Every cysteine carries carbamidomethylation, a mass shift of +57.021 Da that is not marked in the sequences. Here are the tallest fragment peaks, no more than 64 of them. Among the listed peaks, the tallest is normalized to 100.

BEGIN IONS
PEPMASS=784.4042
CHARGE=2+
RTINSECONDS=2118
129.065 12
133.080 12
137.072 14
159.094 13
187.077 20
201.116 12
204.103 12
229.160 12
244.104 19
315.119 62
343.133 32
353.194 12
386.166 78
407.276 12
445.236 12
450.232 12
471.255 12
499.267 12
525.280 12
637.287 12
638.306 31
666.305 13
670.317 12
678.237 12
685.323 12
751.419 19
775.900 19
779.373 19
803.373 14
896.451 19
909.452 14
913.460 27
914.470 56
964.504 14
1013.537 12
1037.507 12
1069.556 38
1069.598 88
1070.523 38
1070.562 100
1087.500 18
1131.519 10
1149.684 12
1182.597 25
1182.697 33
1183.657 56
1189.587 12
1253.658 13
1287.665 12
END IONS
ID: ADQAIGVYIDDFIK (fairly confident, 90%)
PTMs: none
Monoisotopic mass: 1566.7930 Da
Explained intensity: 37%
Measured neutral mass: 1566.794 Da
What each peak is: b(2) at 187.08; b(3) at 315.12; b(4) at 386.17; y(3) at 407.28; a(5) at 471.26; b(5) at 499.27; b(7)-NH3 at 638.31; precursor-NH3^2 at 775.90; y(7)-NH3 at 896.45; y(7) at 913.46; b(9)-NH3 at 914.47; y(9) at 1069.56; y(10) at 1182.60; y(11) at 1253.66

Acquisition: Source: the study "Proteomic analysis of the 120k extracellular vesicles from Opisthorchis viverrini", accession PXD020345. The sample was taken from Opisthorchis viverrini. Vesicles from adult fluke culture medium purified by ultracentrifugation and an iodixanol gradient; trypsin shaving, sonication cargo release, Triton/SDS membrane solubilisation; in-gel digestion (5 slices); Eksigent nanoLC C18, TripleTOF 6600, positive mode, information-dependent acquisition. Recorded for this sample: material: 120k extracellular vesicles from adult worm excretory/secretory products; medium: RPMI 1640 with 1% glucose; extract: intravesicular cargo proteins (sonication release); fraction: gel slice 4. Digestion enzyme: trypsin. Instrument | TripleTOF 6600.